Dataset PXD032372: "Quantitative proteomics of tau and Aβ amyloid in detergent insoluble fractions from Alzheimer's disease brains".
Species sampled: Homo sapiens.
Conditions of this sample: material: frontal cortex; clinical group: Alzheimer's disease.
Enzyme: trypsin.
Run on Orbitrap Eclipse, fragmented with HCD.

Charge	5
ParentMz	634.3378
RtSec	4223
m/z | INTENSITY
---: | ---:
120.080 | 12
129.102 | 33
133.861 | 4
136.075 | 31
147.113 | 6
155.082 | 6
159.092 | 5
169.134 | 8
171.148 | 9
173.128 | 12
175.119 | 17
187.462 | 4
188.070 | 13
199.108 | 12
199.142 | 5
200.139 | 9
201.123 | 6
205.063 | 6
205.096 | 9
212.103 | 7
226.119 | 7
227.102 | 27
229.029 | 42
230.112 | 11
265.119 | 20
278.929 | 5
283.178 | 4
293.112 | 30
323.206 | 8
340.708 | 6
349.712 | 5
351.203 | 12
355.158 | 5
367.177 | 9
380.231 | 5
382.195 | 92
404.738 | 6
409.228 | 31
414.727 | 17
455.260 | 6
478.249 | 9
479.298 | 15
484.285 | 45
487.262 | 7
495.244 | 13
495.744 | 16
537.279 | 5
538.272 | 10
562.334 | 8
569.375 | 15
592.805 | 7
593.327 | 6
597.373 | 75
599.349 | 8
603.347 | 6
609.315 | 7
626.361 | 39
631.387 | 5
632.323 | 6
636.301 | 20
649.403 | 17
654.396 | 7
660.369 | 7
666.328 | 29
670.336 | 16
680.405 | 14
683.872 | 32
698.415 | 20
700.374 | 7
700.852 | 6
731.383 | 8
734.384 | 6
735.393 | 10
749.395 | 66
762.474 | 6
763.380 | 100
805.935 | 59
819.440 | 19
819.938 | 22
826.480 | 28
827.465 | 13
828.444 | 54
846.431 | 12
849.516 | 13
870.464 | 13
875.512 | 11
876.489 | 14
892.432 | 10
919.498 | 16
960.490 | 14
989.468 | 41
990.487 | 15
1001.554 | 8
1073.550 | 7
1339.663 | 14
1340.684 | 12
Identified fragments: y1 = 175.12; internal GTA-18 = 212.10; internal PGA = 226.12; internal GTA = 230.11; internal KPG = 283.18; b6-18(2+) = 340.71; b6(2+) = 349.71; internal PGPV = 351.20; internal EPGA = 355.16; internal KPGP = 380.23; y7(2+) = 382.20; b7-18(2+) = 404.74; y3 = 409.23; b8-18(2+) = 478.25; b4 = 484.29; b8(2+) = 487.26; y9(2+) = 495.24; y4 = 538.27; a5 = 569.38; b11-18(2+) = 592.81; b5 = 597.37; y5 = 609.32; y6 = 666.33; y13(2+) = 670.34; b6-18 = 680.41; b6 = 698.42; b13-17(2+) = 700.85; y14(2+) = 734.38; y7 = 763.38; y16(2+) = 819.44; y16(2+) isotope = 819.94; b7 = 826.48; y8 = 892.43; y18(2+) = 919.50; y9 = 989.47; y13 = 1339.66
What it could be:
1) RDVLITQM[Oxidation]GTAQSIGLKPGPVPEPGAEPHR (confidence 0.99)
Mods: oxidation on M8
Chemical formula: C137H227N41O43S
Monoisotopic mass: 3166.6557 Da
Precursor mass error: -1.0 ppm
Intensity explained: 45%
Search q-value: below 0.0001
Observed mass: 3166.653 Da
Order taken from the database: R1-L4, G9-Q12, S13-I14, G15-L16, P18-V21, P28-H29